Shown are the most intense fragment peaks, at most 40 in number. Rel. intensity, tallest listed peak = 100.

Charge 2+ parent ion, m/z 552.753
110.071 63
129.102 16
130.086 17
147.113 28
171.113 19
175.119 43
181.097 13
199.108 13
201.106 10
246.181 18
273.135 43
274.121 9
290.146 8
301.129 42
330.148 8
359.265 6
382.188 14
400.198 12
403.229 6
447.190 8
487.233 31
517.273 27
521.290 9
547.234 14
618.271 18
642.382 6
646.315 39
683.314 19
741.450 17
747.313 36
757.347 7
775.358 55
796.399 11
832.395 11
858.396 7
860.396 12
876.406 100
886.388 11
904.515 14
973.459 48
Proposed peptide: MPTEENIDR
ID confidence: confident
Modifications: none
Calculated monoisotopic mass: 1103.4917 Da
Explained intensity: 49%
Backbone bonds with an ion: 8 of 8
Order not shown by the fragments: none
Matched peaks: int PT-28 at 171.113; y1 at 175.119; int PT-18 at 181.097; int PT at 199.108; a2 at 201.106; y2 at 290.146; b3 at 330.148; y3 at 403.229; y8^2+ at 487.233; y4 at 517.273; y5 at 646.315; y6-18 at 757.347; y6 at 775.358; y7-18 at 858.396; y7 at 876.406; y8 at 973.459

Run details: Sample conditions: run type: standard. Precursors were fragmented using HCD. Origin: chemical peptide synthesis.